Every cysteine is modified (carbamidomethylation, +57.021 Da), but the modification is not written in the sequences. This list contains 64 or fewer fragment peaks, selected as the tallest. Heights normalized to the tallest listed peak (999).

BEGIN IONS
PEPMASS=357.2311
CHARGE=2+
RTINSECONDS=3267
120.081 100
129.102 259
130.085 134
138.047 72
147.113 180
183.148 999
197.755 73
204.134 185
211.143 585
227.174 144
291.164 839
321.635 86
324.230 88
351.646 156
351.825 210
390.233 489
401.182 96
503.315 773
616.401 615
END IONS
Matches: {"PLIVSGK": 0.99}
Elemental formula: C33H60N8O9; Precursor error: -0.9 ppm; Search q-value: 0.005; Source protein: Vitellogenin-1 (vit-1, P55155); Position in protein: 843-849; Protein's organism: Caenorhabditis elegans; Termini: one end was not made by the enzyme
Marked peaks: [(147.113, "y1"), (204.134, "y2"), (291.164, "y3"), (390.233, "y4"), (503.315, "y5"), (616.401, "y6"), (211.143, "b2"), (324.230, "b3"), (129.102, "y1-H2O"), (130.085, "y1-NH3"), (183.148, "a2"), (227.174, "LI internal")]

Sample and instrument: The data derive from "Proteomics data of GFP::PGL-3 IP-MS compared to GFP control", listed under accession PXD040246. The sample under study is from Caenorhabditis elegans. The sample: material: embryos; treatment: heat stress (26 °C); extract: GFP-Trap immunoprecipitation. The protease here was trypsin. Fragmentation: HCD; instrument: Orbitrap Exploris 480.